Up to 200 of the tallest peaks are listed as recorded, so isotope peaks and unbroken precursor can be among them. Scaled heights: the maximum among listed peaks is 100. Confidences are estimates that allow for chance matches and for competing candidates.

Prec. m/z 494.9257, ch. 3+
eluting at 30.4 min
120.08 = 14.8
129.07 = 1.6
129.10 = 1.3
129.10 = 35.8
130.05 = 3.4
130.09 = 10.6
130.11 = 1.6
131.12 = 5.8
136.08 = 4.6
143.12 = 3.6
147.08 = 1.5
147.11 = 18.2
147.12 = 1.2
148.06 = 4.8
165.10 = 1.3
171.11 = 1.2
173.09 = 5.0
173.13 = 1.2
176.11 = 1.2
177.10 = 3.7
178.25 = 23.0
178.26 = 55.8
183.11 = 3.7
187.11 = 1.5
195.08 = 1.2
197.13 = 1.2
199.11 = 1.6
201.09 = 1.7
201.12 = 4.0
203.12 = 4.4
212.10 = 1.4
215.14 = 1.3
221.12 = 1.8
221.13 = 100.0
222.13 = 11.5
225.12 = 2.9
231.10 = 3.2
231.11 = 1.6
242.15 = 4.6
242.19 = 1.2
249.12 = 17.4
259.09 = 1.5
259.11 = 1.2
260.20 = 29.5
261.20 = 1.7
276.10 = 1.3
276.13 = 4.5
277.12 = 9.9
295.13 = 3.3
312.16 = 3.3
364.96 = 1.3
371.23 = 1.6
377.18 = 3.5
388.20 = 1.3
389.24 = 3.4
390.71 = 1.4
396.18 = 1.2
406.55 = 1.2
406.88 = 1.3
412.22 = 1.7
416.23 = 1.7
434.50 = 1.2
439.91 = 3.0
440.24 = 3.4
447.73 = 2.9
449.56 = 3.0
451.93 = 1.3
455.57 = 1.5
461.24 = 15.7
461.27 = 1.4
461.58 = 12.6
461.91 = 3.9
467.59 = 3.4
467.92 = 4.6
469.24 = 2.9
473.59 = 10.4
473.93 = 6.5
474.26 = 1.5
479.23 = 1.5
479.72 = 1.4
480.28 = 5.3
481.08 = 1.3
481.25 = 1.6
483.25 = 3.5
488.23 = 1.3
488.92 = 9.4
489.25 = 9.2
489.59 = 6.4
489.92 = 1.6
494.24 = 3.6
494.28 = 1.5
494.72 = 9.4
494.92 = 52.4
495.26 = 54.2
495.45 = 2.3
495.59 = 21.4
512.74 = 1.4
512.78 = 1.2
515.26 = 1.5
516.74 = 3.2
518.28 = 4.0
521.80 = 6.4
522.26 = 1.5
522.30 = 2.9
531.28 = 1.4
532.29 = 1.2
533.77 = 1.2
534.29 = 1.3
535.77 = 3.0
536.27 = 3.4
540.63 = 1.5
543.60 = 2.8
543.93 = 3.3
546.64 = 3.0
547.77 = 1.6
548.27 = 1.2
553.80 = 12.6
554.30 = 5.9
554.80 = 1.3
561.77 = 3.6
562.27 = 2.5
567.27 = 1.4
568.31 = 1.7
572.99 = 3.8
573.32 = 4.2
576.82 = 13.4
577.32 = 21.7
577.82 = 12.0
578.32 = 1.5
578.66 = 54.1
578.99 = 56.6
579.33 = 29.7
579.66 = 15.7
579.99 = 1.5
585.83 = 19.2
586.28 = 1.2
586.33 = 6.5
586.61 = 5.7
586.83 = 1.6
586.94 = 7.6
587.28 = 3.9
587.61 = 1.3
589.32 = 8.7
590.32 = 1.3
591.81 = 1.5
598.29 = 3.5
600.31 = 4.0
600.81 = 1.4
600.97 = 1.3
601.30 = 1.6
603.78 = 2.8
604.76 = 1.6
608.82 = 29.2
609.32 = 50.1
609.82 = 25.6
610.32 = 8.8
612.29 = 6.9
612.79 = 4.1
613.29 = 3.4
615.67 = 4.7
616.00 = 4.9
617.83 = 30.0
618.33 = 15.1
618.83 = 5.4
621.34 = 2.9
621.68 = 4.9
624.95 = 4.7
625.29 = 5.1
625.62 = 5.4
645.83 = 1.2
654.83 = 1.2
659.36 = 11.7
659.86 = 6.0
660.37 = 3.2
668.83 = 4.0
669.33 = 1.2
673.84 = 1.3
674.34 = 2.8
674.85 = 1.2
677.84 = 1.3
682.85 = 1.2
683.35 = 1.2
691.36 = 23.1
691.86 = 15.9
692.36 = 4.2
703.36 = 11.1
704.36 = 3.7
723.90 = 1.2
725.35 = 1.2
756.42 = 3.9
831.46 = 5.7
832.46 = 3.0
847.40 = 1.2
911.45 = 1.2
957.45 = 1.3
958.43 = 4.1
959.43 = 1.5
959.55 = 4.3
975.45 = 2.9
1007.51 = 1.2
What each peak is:
147.11	y1
260.20	y2
389.24	y3
518.28	y4
589.32	y5
703.36	y6
831.46	y7
416.23	y7 2+
959.55	y8
480.28	y8 2+
553.80	y9 2+
617.83	y10 2+
412.22	y10 3+
691.36	y11 2+
461.24	y11 3+
249.12	b2
377.18	b3
390.71	b6 2+
447.73	b7 2+
483.25	b8 2+
547.77	b9 2+
612.29	b10 2+
668.83	b11 2+
129.10	y1-H2O
130.09	y1-NH3
242.19	y2-H2O
371.23	y3-H2O
521.80	y9-CH4SO 2+
585.83	y10-CH4SO 2+
608.82	y10-H2O 2+
609.32	y10-NH3 2+
659.36	y11-CH4SO 2+
682.85	y11-NH3 2+
231.11	b2-H2O
603.78	b10-NH3 2+
221.13	a2
473.59	prec-CH4SO 3+
488.92	prec-H2O 3+
494.92	prec 3+
173.09	internal AE-CO
201.09	internal AE
231.10	internal EE-CO
259.09	internal EE
276.10	internal QM(ox)
276.13	internal FQ
532.29	internal QM(ox)KK
120.08	immonium F
130.11	y1-H2O isotope
222.13	a2 isotope
261.20	y2 isotope
461.58	y11 3+ isotope
461.91	y11 3+ 2nd isotope
473.93	prec-CH4SO 3+ isotope
474.26	prec-CH4SO 3+ 2nd isotope
489.25	prec-H2O 3+ isotope
489.59	prec-H2O 3+ 2nd isotope
489.92	prec-H2O 3+ 3rd isotope
495.26	prec 3+ isotope
495.59	prec 3+ 2nd isotope
522.30	y9-CH4SO 2+ isotope
548.27	b9 2+ isotope
554.30	y9 2+ isotope
586.33	y10-CH4SO 2+ isotope
586.83	y10-CH4SO 2+ 2nd isotope
590.32	y5 isotope
609.82	y10-NH3 2+ isotope
610.32	y10-NH3 2+ 2nd isotope
612.79	b10 2+ isotope
613.29	b10 2+ 2nd isotope
618.33	y10 2+ isotope
618.83	y10 2+ 2nd isotope
659.86	y11-CH4SO 2+ isotope
660.37	y11-CH4SO 2+ 2nd isotope
669.33	b11 2+ isotope
683.35	y11-NH3 2+ isotope
691.86	y11 2+ isotope
692.36	y11 2+ 2nd isotope
704.36	y6 isotope
Match: TFQM(ox)KKNAEELK [very high]
Modifications: oxidation on M4; Calculated monoisotopic mass: 1481.7548 Da; Precursor mass error: +0.3 ppm; Matched intensity: 60%; Bonds covered: 11 of 11; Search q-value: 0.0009; Protein match: Apolipoprotein A-IV (APOA4, P06727); Residues: 242-253; Protein's organism: Homo sapiens

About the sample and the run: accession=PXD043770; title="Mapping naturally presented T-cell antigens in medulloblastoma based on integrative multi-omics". Organism: Homo sapiens. Sample details: material: brain tumor tissue; clinical group: medulloblastoma; extract: HLA class II immunoprecipitation (Tü39 and L243). The peptides were measured without protease digestion. Instrument and fragmentation method: Orbitrap Fusion Lumos, HCD.